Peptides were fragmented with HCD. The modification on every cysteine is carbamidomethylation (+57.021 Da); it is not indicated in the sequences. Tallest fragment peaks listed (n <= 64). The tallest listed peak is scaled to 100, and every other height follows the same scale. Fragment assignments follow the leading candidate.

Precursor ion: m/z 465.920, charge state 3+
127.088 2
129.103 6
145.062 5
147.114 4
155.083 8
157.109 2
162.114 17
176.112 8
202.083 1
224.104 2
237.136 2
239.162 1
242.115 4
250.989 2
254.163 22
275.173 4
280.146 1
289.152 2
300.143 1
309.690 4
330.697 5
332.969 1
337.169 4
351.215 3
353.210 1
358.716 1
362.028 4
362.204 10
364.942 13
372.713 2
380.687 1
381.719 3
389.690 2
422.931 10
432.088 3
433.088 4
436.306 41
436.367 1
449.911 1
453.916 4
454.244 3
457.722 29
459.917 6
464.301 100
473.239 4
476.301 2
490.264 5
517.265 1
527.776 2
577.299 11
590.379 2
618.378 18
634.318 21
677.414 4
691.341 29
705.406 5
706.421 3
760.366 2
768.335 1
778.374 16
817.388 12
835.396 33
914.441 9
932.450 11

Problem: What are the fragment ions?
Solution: 147.114: y1, 275.173: y3, 362.204: y4, 490.264: y5, 577.299: y6, 289.152: y6^2, 634.318: y7, 691.341: y8, 778.374: y9, 389.690: y9^2, 835.396: y10, 932.450: y11, 254.163: b2, 351.215: b3, 176.112: b3^2, 464.301: b4, 618.378: b6, 309.690: b6^2, 705.406: b7, 353.210: b7^2, 381.719: b8^2, 129.103: y1-18, 473.239: y5-17, 280.146: y6-18^2, 337.169: y8-18^2, 760.366: y9-18, 380.687: y9-18^2, 817.388: y10-18, 914.441: y11-18, 457.722: y11-18^2, 237.136: b2-17, 372.713: b8-18^2, 436.306: a4, 590.379: a6, 677.414: a7, 459.917: precursor-18^3, 127.088: internal PG-28, 145.062: internal GS, 155.083: internal PG, 202.083: internal GSG, 224.104: internal PGS-18, 242.115: internal PGS

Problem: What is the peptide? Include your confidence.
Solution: RPPLPGSGGSQSGAK (0.99)